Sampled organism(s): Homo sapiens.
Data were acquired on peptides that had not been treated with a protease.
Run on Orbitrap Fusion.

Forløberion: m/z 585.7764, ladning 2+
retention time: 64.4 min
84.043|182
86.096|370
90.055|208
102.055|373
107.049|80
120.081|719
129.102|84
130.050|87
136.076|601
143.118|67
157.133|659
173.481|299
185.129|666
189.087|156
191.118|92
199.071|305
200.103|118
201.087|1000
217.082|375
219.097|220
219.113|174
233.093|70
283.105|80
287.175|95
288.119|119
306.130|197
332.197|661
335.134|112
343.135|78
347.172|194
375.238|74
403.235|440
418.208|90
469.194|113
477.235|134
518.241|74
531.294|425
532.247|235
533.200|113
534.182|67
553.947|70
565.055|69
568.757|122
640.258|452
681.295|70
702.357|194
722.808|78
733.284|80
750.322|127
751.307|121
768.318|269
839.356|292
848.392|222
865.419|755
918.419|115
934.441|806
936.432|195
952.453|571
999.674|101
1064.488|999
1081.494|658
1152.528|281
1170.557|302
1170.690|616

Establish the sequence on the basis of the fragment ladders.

The precursor is at m/z 585.7764, its charge is 2+, and its neutral mass is 1169.538 Da.

y series read C-terminus first; origin at water plus a proton (19.018):
y1 90.055: +71.037 = A
y2 219.097: +129.042 = E
y3 306.130: +87.033 = S
y4 469.194: +163.064 = Y
y6 640.258: +171.064 = a gap that may be G + N (this step gives no order)
y7 768.318: +128.060 = Q
y8 839.356: +71.038 = A
End of the y ladder to MH+: 331.19 = a gap that this step does not resolve

Starting from a proton (1.007), the b series reads from the N-terminus:
b2 185.129: +184.122 = a gap that may be A + L/I (this step gives no order)
b3 332.197: +147.068 = F
b4 403.235: +71.038 = A
b5 531.294: +128.059 = Q
b7 702.357: +171.063 = a gap that may be G + N (this step gives no order)
b8 865.419: +163.062 = Y
b9 952.453: +87.034 = S
b10 1081.494: +129.041 = E
Final b -> MH+ less water: 71.04 = A

That gives [184.122 Da]FAQ[171.063 Da]YSEA; these steps do not settle the rest.

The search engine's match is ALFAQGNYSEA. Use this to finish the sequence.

AL accounts for the 184.122 gap (calc. 184.121).
GN accounts for the 171.063 gap (calc. 171.064).
The peptide's calculated mass is 1169.535 Da.

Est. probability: 99%
Matched peaks: 90.055 = y1; 219.097 = y2; 306.130 = y3; 469.194 = y4; 640.258 = y6; 768.318 = y7; 839.356 = y8; 185.129 = b2; 332.197 = b3; 403.235 = b4; 531.294 = b5; 702.357 = b7; 865.419 = b8; 952.453 = b9; 1081.494 = b10; 201.087 = y2-H2O; 288.119 = y3-H2O; 848.392 = b8-NH3; 934.441 = b9-H2O; 157.133 = a2; 375.238 = a4; 189.087 = internal SE-CO; 191.118 = internal FA-CO; 199.071 = internal SE-H2O; 200.103 = internal AQ; 217.082 = internal SE; 219.113 = internal FA; 335.134 = internal GNY; 347.172 = internal FAQ; 84.043 = immonium E-H2O; 86.096 = immonium L/I; 102.055 = immonium E; 120.081 = immonium F; 136.076 = immonium Y